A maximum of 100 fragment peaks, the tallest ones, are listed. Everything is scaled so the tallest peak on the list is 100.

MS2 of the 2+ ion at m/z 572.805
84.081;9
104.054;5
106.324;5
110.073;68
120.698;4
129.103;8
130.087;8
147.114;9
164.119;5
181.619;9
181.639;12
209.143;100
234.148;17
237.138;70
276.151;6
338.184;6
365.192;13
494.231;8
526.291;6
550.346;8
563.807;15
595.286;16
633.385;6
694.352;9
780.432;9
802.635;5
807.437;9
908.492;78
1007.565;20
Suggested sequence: HVTLVTEMSK
Confidence: 0.99
Mods: none | Calculated monoisotopic mass: 1143.5958 Da | Explained intensity: 90% | Cleavages seen: 9 of 9 | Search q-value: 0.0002 | Protein: Vacuolar protein sorting-associated protein 45 homolog (VPS45, O49048) | Residues: 340-349
Annotated peaks: 84.081 K-NH3 immonium, 104.054 M immonium, 110.073 H immonium, 129.103 y1-H2O, 130.087 y1-NH3, 147.114 y1, 209.143 a2, 234.148 y2, 237.138 b2, 338.184 b3, 365.192 y3, 494.231 y4, 550.346 b5, 563.807 p-H2O++, 595.286 y5, 633.385 b6-H2O, 694.352 y6, 780.432 b7, 807.437 y7, 908.492 y8, 1007.565 y9

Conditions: The sample originates from Arabidopsis thaliana. The sample: genotype: DCS3 overexpression (HA tag); treatment: immunoprecipitation bait DCS3 (HA tag). Enzyme used for proteolysis: trypsin. Instrument: Orbitrap Fusion (fragmentation by HCD).